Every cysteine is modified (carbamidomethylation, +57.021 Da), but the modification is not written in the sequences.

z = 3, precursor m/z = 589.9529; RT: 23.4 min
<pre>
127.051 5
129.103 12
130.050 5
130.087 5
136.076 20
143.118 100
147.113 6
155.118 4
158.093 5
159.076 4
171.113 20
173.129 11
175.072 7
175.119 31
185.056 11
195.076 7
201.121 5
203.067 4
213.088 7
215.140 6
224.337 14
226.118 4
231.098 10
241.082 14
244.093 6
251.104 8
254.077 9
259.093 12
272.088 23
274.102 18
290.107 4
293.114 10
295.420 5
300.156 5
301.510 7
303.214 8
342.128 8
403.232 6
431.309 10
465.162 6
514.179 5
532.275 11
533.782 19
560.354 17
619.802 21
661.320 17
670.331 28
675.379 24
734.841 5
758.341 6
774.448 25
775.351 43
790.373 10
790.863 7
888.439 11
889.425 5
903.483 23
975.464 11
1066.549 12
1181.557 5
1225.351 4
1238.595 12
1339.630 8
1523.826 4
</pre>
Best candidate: GIEETGDYEVDEKKR, firm
Mods: none | Chemical formula: C74H118N20O30 | Monoisotopic mass: 1766.8323 Da | Share of listed intensity explained: 64% | From protein: Protein translocase subunit SecA (secA, A0ABY6I8V9) | Location: 255-269 | Measured neutral mass: 1766.837 Da | Order not fixed by the main ion series: G1-I2
Ions assigned:
a2	143.12
y1	175.12
y11^2+	670.33
y6	774.45
y5	675.38
y7	903.48
y10^2+	619.80
immonium Y	136.08
b2	171.11
y8^2+	533.78
internal-TGD	274.10
y11-H2O^2+	661.32
y4	560.35
internal-EE-H2O	241.08
y8	1066.55
y10	1238.60
internal-EE	259.09
internal-YE	293.11
y3	431.31
internal-ET	231.10
y13-H2O^2+	790.37
y11	1339.63
y2	303.21
y13-NH3^2+	790.86
internal-ET-H2O	213.09
internal-GDYE	465.16
y9	1181.56
b3	300.16
y1-NH3	158.09
y12^2+	734.84
internal-TG	159.08

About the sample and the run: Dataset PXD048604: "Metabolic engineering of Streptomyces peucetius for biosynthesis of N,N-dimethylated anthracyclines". The sample was taken from Streptomyces peucetius subsp. caesius. Proteins were cut into peptides with trypsin. How were the spectra acquired? On Q Exactive HF, using HCD.